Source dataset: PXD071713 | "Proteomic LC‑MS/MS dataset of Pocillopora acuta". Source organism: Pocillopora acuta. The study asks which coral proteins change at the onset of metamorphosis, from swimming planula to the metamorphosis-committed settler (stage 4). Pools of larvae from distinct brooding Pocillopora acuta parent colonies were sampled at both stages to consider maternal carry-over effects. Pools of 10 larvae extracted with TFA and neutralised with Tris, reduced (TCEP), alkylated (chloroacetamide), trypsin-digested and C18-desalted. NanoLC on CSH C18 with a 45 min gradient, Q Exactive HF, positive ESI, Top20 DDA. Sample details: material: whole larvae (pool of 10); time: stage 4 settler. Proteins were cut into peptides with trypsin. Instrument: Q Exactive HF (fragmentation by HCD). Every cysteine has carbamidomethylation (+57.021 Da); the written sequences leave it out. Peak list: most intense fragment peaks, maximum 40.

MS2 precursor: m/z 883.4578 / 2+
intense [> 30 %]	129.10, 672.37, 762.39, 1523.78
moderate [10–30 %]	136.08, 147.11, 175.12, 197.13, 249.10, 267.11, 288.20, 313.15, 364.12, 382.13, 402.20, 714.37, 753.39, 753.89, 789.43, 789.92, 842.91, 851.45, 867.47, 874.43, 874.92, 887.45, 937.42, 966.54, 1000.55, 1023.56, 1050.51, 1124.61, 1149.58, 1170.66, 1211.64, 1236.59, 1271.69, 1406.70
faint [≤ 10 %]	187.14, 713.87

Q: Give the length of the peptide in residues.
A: Number of residues: 16.

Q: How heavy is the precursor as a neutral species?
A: It is 1764.901 Da, since (m/z − 1.00728) × 2 gives that value.

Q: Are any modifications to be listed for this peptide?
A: Negative.

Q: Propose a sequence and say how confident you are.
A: EHDITGLLSQPQSNVK
ID confidence: 99%
Other contenders: none

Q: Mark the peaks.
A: 129.10: y1-H2O, 672.37: y6, 382.13: b3, 1271.69: y12, 267.11: b2, 887.45: y8, 364.12: b3-H2O, 874.43: precursor-H2O++, 147.11: y1, 1000.55: y9, 1170.66: y11, 249.10: b2-H2O, 1406.70: b13, 313.15: internal-SQP

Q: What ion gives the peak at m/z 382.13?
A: Assignment for m/z 382.13: b3, i.e. the first 3 residues (EHD), charge 1+.

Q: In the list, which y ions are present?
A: y1, y6, y8, y9, y11 and y12.

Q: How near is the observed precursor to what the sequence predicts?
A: Compared with the calculated m/z (883.4576), the error amounts to +0.2 ppm.